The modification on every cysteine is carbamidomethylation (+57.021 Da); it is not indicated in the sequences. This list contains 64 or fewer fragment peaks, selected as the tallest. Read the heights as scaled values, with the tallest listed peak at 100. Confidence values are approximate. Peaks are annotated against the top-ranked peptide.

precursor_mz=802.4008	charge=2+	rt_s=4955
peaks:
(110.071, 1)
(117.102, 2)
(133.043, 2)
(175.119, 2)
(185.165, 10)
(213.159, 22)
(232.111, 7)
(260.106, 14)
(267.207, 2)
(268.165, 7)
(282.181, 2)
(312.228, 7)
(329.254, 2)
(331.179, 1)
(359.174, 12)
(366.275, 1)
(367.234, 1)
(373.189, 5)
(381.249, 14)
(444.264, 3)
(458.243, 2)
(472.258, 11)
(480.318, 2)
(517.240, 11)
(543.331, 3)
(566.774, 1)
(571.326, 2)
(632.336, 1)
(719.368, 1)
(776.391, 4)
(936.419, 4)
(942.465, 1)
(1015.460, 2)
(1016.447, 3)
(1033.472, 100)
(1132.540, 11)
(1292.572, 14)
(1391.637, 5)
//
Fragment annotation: [(175.12, "y1"), (632.34, "y5"), (719.37, "y6"), (776.39, "y7"), (936.42, "y8"), (1033.47, "y9"), (517.24, "y9^2"), (1132.54, "y10"), (566.77, "y10^2"), (1292.57, "y11"), (1391.64, "y12"), (213.16, "b2"), (312.23, "b3"), (472.26, "b4"), (571.33, "b5"), (1015.46, "y9-H2O"), (1016.45, "y9-NH3"), (185.17, "a2"), (444.26, "a4"), (543.33, "a5"), (232.11, "int VC-CO"), (260.11, "int VC"), (359.17, "int VCV"), (373.19, "int LVC"), (133.04, "imm(C(cam))")]
Proposed peptide: VLVCVPCGSTQVER
Match probability: 0.99
Theoretical neutral mass: 1602.7858 Da
Mass error: +0.8 ppm
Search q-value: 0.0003

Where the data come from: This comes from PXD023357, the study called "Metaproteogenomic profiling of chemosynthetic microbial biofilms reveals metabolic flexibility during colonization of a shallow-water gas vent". Metaproteogenomic study of filamentous chemosynthetic microbial biofilms at a shallow-water CO2/H2S gas vent, comparing a young biofilm (grown 4 days on glass slides) with an established filament community on rocks. One sample of each stage was analysed by label-free metaproteomics, with metagenomes used for protein identification. Sample details: organism: microbial mat metagenome (Epsilon- and Gammaproteobacteria); material: filamentous microbial biofilm; setting: shallow-water marine gas vent, about 3 m depth; extract: total protein, Laemmli buffer and urea, in-gel trypsin digest; method: label-free nanoLC-MS/MS, C18, Q Exactive HF, data-dependent acquisition. Proteins were subjected to digestion with trypsin.